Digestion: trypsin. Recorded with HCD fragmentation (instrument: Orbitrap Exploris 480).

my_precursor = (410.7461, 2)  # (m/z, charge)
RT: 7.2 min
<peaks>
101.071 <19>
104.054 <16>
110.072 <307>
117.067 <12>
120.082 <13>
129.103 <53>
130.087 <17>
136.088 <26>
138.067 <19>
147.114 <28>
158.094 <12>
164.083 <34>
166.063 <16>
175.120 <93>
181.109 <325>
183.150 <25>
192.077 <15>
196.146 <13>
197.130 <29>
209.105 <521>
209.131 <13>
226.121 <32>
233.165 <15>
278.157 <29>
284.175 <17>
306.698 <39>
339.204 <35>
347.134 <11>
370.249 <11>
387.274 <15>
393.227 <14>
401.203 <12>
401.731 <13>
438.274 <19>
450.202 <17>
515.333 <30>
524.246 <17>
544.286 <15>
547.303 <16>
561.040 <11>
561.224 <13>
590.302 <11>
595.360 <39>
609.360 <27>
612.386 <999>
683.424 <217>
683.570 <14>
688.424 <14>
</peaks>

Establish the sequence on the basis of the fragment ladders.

The precursor at m/z 410.7461 with charge 2+ has a neutral mass of 819.478 Da.

Series: y; read from: C-terminus; start: water plus a proton (19.018):
y1 175.120: +156.102 = R
y3 387.274: +212.154 = tentatively L/I + V, order unknown
y4 515.333: +128.059 = Q
y5 612.386: +97.053 = P
y6 683.424: +71.038 = A
How far from the last y ion to MH+? 137.06 = H

Reading the b ions from the N-terminus, with a proton (1.007) as the start:
b2 209.105: +208.098 = tentatively A + H, order unknown
b 547.303: +338.198 = a gap of unknown composition
MH+ minus water minus the last b ion: 255.17 = tentatively R + V, order unknown

The complement of y 387.274 lies 113.08 from b 547.303: L/I
The complement of y 175.120 lies 99.07 from b 547.303: V

So the match is HAPQLVR, and its mass works out to 819.472 Da. Telling L from I takes more than these masses.

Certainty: very strong
Peak annotations: y5 = 612.386 | b2 = 209.105 | a2 = 181.109 | Imm-H = 110.072 | y6 = 683.424 | y1 = 175.120 | y5++ = 306.698 | y5-NH3 = 595.360 | PQL internal = 339.204 | PQ internal = 226.121 | y4 = 515.333 | PQLV internal = 438.274 | Imm-Q = 101.071 | b5 = 547.303 | y3 = 387.274 | y1-NH3 = 158.094 | y3-NH3 = 370.249